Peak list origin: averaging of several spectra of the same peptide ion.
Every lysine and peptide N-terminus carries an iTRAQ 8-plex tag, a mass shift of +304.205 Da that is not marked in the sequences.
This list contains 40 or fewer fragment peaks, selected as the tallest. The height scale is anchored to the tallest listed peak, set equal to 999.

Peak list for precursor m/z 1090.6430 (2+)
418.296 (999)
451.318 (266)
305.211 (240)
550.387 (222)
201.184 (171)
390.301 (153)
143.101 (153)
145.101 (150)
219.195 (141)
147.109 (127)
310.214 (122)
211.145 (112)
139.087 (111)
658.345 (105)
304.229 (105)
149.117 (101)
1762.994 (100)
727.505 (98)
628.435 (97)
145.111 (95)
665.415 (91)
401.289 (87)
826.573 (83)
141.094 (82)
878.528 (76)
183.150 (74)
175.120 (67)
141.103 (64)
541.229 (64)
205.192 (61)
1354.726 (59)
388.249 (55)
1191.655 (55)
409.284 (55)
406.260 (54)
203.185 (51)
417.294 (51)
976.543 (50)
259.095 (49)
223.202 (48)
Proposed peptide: LPIVVYTPDNVDVK
Confidence: very high
Molecular formula: C87[13C]14H166N22[15N]2O28; Monoisotopic mass: 2179.2714 Da; Matched intensity: 60%; Bonds covered: 9 of 13
Interpreted peaks: 418.296 (b1), 451.318 (y1), 305.211 (intact tag), 550.387 (y2), 390.301 (a1), 310.214 (int(PIV)), 211.145 (int(PI)), 1762.994 (y13), 727.505 (b4), 628.435 (b3), 665.415 (y3), 826.573 (b5), 878.528 (y5), 183.150 (int(PI-CO)), 541.229 (int(PDNVD)), 1354.726 (y9), 1191.655 (y8), 409.284 (int(PIVV))

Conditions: Organism of origin: Escherichia coli. Fragmentation by HCD.